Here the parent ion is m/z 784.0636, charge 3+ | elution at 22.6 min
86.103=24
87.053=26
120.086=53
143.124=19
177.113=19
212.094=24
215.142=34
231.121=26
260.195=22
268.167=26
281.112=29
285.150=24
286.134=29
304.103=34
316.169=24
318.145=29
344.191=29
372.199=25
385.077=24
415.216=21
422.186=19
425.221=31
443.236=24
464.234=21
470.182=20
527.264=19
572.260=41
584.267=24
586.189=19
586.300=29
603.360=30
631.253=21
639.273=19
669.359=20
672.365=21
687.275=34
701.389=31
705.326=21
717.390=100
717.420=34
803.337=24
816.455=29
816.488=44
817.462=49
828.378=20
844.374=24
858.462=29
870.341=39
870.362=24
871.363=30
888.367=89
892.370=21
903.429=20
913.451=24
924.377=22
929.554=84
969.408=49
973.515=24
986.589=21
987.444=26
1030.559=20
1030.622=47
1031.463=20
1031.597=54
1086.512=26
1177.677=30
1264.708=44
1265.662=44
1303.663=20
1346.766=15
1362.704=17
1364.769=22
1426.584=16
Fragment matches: 603.360 is y5; 816.488 is y7; 929.554 is y8; 1030.622 is y9; 1177.677 is y10; 1264.708 is y11; 572.260 is b5; 888.367 is b8; 987.444 is b9; 1086.512 is b10; 1346.766 is y12-NH3; 425.221 is b4-H2O; 870.362 is b8-H2O; 969.408 is b9-H2O; 344.191 is a3; 316.169 is PFA internal
Peptide matches:
#1 [+57.0215]-LNSAEDNSVVSFTLVNPFALR (doubtful)
Precursor neutral mass: 2349.169 Da

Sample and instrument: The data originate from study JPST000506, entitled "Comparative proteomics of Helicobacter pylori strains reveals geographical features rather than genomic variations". Experimental condition: organism: Helicobacter pylori. The protein sample was treated with trypsin for digestion.